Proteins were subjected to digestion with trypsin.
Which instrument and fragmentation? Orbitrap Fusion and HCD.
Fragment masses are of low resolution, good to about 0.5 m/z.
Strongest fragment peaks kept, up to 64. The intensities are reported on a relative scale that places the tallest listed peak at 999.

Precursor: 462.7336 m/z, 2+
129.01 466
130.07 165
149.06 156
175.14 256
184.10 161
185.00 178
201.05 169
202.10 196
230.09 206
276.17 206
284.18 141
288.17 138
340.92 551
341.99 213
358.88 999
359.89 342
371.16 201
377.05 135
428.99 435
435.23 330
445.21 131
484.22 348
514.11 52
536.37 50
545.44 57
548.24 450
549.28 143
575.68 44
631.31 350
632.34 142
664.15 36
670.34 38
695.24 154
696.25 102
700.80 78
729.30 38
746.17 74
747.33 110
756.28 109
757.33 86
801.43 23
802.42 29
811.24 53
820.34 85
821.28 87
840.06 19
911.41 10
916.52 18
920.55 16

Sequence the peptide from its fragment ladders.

Precursor record: m/z 462.7336 | charge 2+ | neutral mass 923.453 Da.

The y ions, taken from the C-terminus, build up from water plus a proton (19.018):
y1 175.14: +156.12 = R
y2 288.17: +113.03 = L/I
y3 435.23: +147.06 = tentatively F, or M(+15.99)
y4 548.24: +113.01 = L/I
y5 695.24: +147.00 = F
Gap from the last y ion to MH+: 229.22 = a gap, perhaps D + N, or K/Q + T

b ions: N-terminus first, starting mass one proton (1.007):
b2 230.09: +229.08 = a gap, perhaps D + N, or K/Q + T
b3 377.05: +146.96 = F

Putting the steps together: {229.08}FL{147.06}LR. This is not a full sequence. Mass does not tell L from I, so L stands for either.

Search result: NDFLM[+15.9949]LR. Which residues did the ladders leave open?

ND accounts for the 229.08 gap (calc. 229.070).
M[+15.9949] accounts for the 147.06 gap (calc. 147.035).
Whole peptide: calculated 923.453 Da, measured 923.453.

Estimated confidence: very strong
Fragment ions:
- y1, 175.14
- a2, 202.10
- b2, 230.09
- y2, 288.17
- b3, 377.05
- y3, 435.23
- y4, 548.24
- y4 13C, 549.28
- y5, 695.24